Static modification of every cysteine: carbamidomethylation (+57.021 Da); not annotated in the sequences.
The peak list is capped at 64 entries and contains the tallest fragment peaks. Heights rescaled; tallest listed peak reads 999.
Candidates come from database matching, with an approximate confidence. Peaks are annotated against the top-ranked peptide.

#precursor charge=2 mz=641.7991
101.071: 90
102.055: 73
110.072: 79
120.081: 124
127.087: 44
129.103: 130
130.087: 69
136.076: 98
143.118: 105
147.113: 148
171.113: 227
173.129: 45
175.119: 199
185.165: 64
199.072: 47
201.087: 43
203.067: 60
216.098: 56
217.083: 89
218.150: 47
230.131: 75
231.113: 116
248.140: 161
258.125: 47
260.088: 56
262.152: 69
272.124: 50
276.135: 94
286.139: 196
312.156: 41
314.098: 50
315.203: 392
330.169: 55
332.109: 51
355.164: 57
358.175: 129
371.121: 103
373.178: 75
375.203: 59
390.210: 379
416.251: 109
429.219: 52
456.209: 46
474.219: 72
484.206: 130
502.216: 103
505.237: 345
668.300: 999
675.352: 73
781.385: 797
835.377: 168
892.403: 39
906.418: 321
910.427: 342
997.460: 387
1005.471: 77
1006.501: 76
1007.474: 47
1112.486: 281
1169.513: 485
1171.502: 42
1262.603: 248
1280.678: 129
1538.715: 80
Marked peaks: immonium Q 101.071; immonium E 102.055; immonium Y 136.076; a2 143.118; b2 171.113; y1 175.119; SE-H2O internal 199.072; DS internal 203.067; QS internal 216.098; SE internal 217.083; GDS internal 260.088; y2 262.152; b3 286.139; SEL-H2O internal 312.156; DSE-H2O internal 314.098; SEL internal 330.169; DSE internal 332.109; b4-H2O 355.164; y3 390.210; a5 474.219; b5-H2O 484.206; b5 502.216; y4 505.237; y5 668.300; y6 781.385; y7 910.427; y8 997.460; y9 1112.486; y10 1169.513
Rank 1: LGDSELYDQSR - almost certain, 99%
Theoretical neutral mass: 1281.5837 Da; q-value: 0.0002; Measured neutral mass: 1281.584 Da; Order not fixed by the main ion series: none

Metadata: Species of origin: Enterobacter cloacae. Sample conditions: strain: ATCC 23355; material: cell lysate; extract: streptavidin enrichment of click-labelled proteins. Proteins were digested with trypsin. Measured on Q Exactive Plus. Fragment peaks have been charge-reduced to 1+ wherever their charge could be determined.